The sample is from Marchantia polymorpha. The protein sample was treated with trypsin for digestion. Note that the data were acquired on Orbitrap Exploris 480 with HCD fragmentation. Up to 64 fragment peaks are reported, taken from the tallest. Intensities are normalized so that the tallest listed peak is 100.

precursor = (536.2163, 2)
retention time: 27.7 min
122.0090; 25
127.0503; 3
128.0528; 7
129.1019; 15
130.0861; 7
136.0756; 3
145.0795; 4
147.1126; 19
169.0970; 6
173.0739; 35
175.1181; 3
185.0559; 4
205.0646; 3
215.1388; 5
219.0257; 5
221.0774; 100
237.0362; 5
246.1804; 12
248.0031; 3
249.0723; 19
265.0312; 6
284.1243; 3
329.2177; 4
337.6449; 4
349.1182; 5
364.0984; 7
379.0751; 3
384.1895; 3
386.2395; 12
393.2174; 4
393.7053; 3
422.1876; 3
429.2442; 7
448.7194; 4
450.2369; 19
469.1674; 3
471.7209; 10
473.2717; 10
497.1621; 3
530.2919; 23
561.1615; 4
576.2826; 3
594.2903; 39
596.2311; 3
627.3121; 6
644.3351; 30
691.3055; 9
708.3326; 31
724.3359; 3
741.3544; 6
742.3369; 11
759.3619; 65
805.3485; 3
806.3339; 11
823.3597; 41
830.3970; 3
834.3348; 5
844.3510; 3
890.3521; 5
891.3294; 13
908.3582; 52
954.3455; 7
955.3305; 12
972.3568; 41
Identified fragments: y(1) +K 147.1126, y(2) +V 246.1804, y(3) +M(ox) 393.2174, y(4) +G 450.2369, y(6) +GS 594.2903, y(7) +N 708.3326, y(8) +D 823.3597, y(9) +C(mmts) 972.3568, b(2) +VC(mmts) 249.0723, b(3) +D 364.0984, y(1)-H2O 129.1019, y(1)-NH3 130.0861, y(3)-CH4SO 329.2177, y(4)-CH4SO 386.2395, y(5)-CH4SO 473.2717, y(6)-CH4SO 530.2919, y(6)-H2O 576.2826, y(7)-CH4SO 644.3351, y(7)-NH3 691.3055, y(8)-CH4SO 759.3619, y(8)-H2O 805.3485, y(8)-NH3 806.3339, y(9)-CH4SO 908.3582, y(9)-H2O 954.3455, y(9)-NH3 955.3305, a(2) 221.0774, int(GM(ox)) 205.0646, int(C(mmts)D-CO) 237.0362, int(C(mmts)D) 265.0312, int(GSGM(ox)) 349.1182, int(C(mmts)DN) 379.0751
Assignment: VC(mmts)DNGSGM(ox)VK [secure, 99%]
Monoisotopic mass: 1070.4195 Da | Error: -1.3 ppm | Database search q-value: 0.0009 | Neutral mass: 1070.418 Da